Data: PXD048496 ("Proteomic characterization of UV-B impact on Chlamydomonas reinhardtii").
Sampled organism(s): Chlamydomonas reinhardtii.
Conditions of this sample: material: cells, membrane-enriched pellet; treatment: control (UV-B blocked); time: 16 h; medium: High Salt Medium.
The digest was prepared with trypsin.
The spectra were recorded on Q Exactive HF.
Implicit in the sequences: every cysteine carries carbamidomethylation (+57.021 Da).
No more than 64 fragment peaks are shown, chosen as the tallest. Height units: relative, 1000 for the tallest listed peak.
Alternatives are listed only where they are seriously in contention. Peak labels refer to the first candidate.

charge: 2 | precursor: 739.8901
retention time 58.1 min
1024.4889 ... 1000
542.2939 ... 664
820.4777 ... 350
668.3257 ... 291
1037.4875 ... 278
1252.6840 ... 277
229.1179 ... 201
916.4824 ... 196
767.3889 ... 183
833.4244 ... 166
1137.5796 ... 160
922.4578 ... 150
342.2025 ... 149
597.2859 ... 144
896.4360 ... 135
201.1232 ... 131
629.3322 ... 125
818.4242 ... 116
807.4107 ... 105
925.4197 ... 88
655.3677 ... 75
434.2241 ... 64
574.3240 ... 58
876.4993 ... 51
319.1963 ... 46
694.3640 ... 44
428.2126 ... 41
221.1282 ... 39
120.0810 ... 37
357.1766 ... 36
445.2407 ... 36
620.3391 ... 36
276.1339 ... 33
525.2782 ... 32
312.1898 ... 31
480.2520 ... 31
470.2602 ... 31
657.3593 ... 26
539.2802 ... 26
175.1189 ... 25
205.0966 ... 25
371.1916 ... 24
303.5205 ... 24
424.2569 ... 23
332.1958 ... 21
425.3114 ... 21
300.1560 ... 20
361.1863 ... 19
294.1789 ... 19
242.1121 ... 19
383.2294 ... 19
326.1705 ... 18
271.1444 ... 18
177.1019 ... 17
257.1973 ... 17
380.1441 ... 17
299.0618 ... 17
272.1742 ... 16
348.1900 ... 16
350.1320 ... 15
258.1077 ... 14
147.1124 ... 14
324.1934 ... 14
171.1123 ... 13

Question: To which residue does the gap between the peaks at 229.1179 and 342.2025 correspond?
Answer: For a gap of 113.0846, the match is leucine or isoleucine (L/I), with residue mass 113.0841.

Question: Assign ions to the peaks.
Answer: 147.1124 (y1) | 319.1963 (y3) | 434.2241 (y4) | 597.2859 (y5) | 668.3257 (y6) | 767.3889 (y7) | 896.4360 (y8) | 1024.4889 (y10) | 1137.5796 (y11) | 229.1179 (b2) | 342.2025 (b3) | 324.1934 (b3-H2O) | 201.1232 (a2) | 171.1123 (int LG) | 258.1077 (int GAE) | 300.1560 (int AEV) | 350.1320 (int AYD) | 357.1766 (int GAEV) | 371.1916 (int LGAE) | 380.1441 (int YDT)

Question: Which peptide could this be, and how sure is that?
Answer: DILLGAEVAYDTAK
Confidence: 99%